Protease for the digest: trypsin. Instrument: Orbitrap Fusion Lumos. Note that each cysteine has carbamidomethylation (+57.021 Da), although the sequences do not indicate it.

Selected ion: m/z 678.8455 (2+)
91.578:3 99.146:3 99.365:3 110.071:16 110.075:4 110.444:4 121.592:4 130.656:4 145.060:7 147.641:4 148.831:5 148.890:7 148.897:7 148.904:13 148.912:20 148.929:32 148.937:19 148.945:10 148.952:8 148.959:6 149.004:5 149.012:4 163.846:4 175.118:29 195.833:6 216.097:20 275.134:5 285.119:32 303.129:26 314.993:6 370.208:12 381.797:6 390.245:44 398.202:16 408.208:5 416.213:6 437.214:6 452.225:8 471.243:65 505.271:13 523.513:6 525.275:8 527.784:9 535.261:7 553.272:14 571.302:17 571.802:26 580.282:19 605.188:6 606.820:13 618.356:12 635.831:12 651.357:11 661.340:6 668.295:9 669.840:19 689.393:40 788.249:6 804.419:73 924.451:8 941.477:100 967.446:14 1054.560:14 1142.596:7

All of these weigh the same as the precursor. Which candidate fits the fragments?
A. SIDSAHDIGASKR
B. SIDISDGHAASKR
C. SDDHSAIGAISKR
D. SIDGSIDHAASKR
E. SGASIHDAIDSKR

E, that is, SGASIHDAIDSKR.

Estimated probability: 99%
Peak identities: y1+ +R (175.118) | y3+ +SK (390.245) | y4+ +D (505.271) | y5+ +I (618.356) | y6+ +A (689.393) | y7+ +D (804.419) | y8+ +H (941.477) | y8++ (471.243) | y9+ +I (1054.560) | y9++ (527.784) | y10++ +S (571.302) | y11++ +A (606.820) | b2+ +SG (145.060) | b3+ +A (216.097) | b4+ +S (303.129) | b5+ +I (416.213) | b6+ +H (553.272) | b7+ +D (668.295) | b10+ +AID (967.446) | y8-NH3+ (924.451) | b4-H2O+ (285.119) | b5-H2O+ (398.202) | b6-H2O+ (535.261) | a4+ (275.134) | a6+ (525.275) | precursor-H2O++ (669.840) | internal IHDA (437.214) | immonium H (110.071)